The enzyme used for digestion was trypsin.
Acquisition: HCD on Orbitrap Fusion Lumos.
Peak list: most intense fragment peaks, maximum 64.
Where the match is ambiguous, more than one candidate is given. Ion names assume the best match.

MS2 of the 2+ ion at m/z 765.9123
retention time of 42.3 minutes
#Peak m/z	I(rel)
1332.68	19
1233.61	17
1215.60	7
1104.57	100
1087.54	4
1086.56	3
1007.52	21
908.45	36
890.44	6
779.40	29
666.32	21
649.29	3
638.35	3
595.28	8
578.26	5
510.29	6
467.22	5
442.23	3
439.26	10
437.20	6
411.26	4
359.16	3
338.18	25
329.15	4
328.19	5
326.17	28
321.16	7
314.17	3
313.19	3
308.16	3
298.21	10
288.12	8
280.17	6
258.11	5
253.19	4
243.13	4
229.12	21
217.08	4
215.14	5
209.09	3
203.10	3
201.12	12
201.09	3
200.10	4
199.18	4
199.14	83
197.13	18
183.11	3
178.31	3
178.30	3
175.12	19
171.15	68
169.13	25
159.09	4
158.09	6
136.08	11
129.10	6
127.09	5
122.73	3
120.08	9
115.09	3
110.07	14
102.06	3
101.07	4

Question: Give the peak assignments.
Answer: 101.07 = imm(Q), 102.06 = imm(E), 136.08 = imm(Y), 158.09 = y1-NH3, 169.13 = PV-CO internal, 171.15 = a2, 175.12 = y1, 197.13 = PV internal, 199.14 = b2, 200.10 = AQ internal, 201.12 = VE-CO internal, 215.14 = EL-CO internal, 229.12 = VE internal, 243.13 = EL internal, 258.11 = QE internal, 298.21 = b3, 308.16 = VEP-H2O internal, 313.19 = LAQ internal, 314.17 = ELA internal, 321.16 = y2-NH3, 326.17 = VEP internal, 328.19 = VVE internal, 329.15 = AQE internal, 338.18 = y2, 439.26 = PVEL internal, 442.23 = ELAQ internal, 467.22 = y3, 510.29 = PVELA internal, 578.26 = y4-NH3, 595.28 = y4, 638.35 = PVELAQ internal, 649.29 = y5-NH3, 666.32 = y5, 779.40 = y6, 890.44 = y7-H2O, 908.45 = y7, 1007.52 = y8, 1086.56 = y9-H2O, 1087.54 = y9-NH3, 1104.57 = y9, 1215.60 = y10-H2O, 1233.61 = y10, 1332.68 = y11

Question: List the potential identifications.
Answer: VVVEPVELAQEYR, probability 99%

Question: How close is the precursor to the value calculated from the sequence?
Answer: The m/z calculates to 765.9118, so the error is +0.7 ppm.

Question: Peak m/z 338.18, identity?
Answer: m/z 338.18, ion y2, the last 2 residues (YR), charge 1+.

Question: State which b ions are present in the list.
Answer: b2 and b3.

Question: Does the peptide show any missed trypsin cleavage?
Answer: None present.